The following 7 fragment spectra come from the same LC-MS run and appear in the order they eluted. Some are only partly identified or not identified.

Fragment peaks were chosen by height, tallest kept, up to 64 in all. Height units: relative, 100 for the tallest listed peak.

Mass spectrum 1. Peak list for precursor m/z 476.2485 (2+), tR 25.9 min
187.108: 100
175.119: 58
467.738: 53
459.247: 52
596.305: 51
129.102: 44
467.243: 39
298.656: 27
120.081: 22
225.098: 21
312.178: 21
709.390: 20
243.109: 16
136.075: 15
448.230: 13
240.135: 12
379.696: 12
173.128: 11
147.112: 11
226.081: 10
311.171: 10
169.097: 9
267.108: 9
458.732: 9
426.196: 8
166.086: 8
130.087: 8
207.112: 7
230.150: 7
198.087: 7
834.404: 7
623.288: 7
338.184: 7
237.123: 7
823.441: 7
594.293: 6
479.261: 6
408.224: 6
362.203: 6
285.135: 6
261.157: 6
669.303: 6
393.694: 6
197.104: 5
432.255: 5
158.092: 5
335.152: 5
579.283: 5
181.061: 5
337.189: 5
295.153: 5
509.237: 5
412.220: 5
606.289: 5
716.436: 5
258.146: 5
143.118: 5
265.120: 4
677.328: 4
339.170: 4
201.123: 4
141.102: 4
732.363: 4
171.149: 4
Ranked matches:
- QNIHFHR [0.99]
Molecular formula: C42H62N16O10
Precursor error: -1.1 ppm
Intensity explained: 50%
Cleavage: one end was not made by the enzyme
Labelled peaks: Imm-F 120.081; y1-17 158.092; y1 175.119; b2-18 225.098; b2-17 226.081; b2 243.109; internal HF 285.135; y2-17 295.153; y4^2 298.656; y2 312.178; b3-18 338.184; b3-17 339.170; y6^2 412.220; y3 459.247; prec-18^2 467.243; prec-17^2 467.738; y4-17 579.283; y4 596.305; b5-17 623.288; y5 709.390

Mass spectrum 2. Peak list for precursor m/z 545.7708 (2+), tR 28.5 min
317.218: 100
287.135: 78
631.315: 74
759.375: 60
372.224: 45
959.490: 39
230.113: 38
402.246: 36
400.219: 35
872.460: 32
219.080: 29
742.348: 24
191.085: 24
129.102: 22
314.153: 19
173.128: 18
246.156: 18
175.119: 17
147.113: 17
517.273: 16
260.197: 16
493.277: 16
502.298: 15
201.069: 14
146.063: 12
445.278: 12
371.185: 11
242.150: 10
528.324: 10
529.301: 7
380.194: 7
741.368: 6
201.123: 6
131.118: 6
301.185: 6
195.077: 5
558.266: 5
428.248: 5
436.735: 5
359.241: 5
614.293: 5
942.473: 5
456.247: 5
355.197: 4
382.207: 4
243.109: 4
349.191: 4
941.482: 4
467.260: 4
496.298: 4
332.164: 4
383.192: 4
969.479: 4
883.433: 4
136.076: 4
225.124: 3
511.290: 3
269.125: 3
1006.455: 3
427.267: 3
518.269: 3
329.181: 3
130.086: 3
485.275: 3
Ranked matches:
- MSLQNN(+0.98)GVAR [0.99]
Molecular formula: C43H75N15O16S
Precursor error: +3.1 ppm
Intensity explained: 47%
Labelled peaks: internal SL-28 173.128; y1 175.119; a2 191.085; b2-18 201.069; internal SL 201.123; b2 219.080; internal LQ 242.150; internal QN 243.109; y2 246.156; b3-18 314.153; internal SLQ 329.181; b3 332.164; y7^2 380.194; y4 402.246; y8^2 436.735; y5 517.273; y6-17 614.293; y6 631.315; y7-17 742.348; y7 759.375; y8 872.460; y9-18 941.482; y9-17 942.473; y9 959.490

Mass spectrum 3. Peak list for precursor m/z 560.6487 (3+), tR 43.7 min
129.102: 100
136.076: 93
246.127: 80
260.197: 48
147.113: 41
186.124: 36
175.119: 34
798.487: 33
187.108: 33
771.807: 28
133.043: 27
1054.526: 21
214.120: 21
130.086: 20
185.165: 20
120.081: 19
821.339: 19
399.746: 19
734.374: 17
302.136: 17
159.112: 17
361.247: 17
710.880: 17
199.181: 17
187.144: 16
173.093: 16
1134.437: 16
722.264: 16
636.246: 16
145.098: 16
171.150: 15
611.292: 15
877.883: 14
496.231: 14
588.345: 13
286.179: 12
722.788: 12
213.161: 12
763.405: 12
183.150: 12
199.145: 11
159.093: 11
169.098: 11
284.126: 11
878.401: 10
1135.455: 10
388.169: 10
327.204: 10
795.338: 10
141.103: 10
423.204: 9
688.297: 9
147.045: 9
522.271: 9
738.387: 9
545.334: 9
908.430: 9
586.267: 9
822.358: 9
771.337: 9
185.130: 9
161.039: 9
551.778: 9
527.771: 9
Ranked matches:
- KSVVVLN(+0.98)GEAHIGDLK [0.45]
Labelled peaks: y1-18 129.102; y1-17 130.086; y1 147.113; y2 260.197; b8^2 399.746; y10^2 527.771; y5 545.334; b14^2 710.880; b8 798.487; y10 1054.526

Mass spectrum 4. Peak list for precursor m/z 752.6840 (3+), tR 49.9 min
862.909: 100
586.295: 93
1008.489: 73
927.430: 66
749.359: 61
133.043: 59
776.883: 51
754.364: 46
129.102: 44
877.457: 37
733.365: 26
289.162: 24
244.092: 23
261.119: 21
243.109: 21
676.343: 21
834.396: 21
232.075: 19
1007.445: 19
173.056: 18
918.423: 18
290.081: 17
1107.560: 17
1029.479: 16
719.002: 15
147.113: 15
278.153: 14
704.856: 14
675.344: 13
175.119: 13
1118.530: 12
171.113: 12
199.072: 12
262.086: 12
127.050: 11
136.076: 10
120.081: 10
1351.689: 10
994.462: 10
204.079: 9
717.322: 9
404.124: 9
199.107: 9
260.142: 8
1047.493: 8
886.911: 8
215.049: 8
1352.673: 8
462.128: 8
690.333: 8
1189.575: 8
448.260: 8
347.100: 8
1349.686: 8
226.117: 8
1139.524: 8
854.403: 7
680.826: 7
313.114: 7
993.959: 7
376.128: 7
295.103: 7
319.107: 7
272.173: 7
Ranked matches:
- TPADVTTLSVEVKPEADC(+57.02)TGK with a calcium ion in place of two protons (+37.947 Da); the site is not settled [0.40]
Labelled peaks: y1-18 129.102; Imm-C(cam) 133.043; y1 147.113; a2 171.113; b2 199.107; b13^2 690.333; y20^3 719.002; y16^2 886.911; y17-18^2 927.430; y18^2 993.959; y18^2 13C 994.462; y19^2 1029.479

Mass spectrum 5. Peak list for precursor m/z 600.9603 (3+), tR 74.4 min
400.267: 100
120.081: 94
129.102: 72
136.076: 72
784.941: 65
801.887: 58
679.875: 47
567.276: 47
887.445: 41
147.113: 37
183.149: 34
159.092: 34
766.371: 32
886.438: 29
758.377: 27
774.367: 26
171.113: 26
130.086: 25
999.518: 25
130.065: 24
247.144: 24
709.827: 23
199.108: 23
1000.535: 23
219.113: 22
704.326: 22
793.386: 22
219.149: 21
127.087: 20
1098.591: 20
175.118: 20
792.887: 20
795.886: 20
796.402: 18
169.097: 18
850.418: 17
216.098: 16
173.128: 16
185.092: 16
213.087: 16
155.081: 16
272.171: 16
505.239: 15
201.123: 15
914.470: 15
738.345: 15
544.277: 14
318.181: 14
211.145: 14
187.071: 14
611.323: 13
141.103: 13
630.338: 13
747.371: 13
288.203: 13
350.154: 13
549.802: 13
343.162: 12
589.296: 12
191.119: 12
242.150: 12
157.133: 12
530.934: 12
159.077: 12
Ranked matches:
- TPAISDLNLYEQTGLK plus a calcium ion in place of two protons (+37.947 Da), site not determined [0.40]
Labelled peaks: y1-18 129.102; y1-17 130.086; Imm-Y 136.076; y1 147.113; a2 171.113; b2 199.108; y4-17^2 201.123; a3 242.150; internal DLN 343.162; b6-18 567.276; y12^2 709.827; y13^2 766.371; y14-18^2 792.887; y14-18^2 13C 793.386; y14^2 801.887; y15^2 850.418

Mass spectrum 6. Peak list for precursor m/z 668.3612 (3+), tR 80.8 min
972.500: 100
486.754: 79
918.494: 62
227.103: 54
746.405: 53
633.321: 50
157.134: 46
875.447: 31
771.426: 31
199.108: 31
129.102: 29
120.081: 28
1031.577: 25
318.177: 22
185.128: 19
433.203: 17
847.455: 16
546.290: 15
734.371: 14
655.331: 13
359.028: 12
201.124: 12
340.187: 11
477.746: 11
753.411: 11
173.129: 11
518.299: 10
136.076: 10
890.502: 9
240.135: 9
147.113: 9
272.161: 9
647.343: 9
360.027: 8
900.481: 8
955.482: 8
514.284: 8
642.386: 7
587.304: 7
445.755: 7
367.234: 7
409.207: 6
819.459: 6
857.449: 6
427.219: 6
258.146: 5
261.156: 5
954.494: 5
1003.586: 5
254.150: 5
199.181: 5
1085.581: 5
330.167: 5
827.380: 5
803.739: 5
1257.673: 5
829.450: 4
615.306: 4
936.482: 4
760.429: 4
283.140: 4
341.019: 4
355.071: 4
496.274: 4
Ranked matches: unknown

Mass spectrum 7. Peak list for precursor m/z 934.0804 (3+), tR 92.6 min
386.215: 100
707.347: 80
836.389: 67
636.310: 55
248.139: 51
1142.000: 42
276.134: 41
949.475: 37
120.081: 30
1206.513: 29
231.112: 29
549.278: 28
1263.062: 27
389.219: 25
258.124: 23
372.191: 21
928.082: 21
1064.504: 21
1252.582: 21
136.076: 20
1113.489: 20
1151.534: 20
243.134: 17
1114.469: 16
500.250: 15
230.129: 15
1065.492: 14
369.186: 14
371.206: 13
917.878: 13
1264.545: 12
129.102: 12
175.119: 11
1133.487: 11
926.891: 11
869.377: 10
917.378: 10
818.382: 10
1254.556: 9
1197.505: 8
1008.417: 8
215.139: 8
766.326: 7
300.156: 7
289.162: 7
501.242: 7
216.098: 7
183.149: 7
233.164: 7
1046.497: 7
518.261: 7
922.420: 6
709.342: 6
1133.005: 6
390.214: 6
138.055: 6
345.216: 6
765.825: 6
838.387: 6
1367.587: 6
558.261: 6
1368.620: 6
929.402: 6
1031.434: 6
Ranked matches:
- QFLEGPLYDSNFDTSDLEASYPGGR with a sodium ion in place of a proton (+21.982 Da); the site is not settled [0.90]
Labelled peaks: Imm-F 120.081; Imm-Y 136.076; y1 175.119; internal LE-28 215.139; internal LE 243.134; a2 248.139; b2-18 258.124; b2 276.134; y3 289.162; internal LEG 300.156; y4-17 369.186; b3-18 371.206; b3-17 372.191; y4 386.215; b3 389.219; b4-18 500.250; b4 518.261; y5 549.278; b5-17 558.261; y6 636.310; y7 707.347; y8-18 818.382; y8 836.389; y17-18^2 917.878; y17^2 926.891; prec-18^3 928.082; y9 949.475; y18^2 1008.417; y10-18 1046.497; y10 1064.504; y20^2 1113.489; y21-17^2 1133.487; y21^2 1142.000; y11 1151.534; y22-18^2 1197.505; y22^2 1206.513; y12 1252.582; y23-17^2 1254.556; y23^2 1263.062

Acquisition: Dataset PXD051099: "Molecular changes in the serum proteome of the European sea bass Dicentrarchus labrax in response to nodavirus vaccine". The sample is from Dicentrarchus labrax. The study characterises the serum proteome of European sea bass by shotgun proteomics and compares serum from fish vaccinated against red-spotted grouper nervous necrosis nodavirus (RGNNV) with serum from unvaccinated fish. Sample details: material: blood serum. The digest was prepared with trypsin. Acquired on Orbitrap Exploris 480.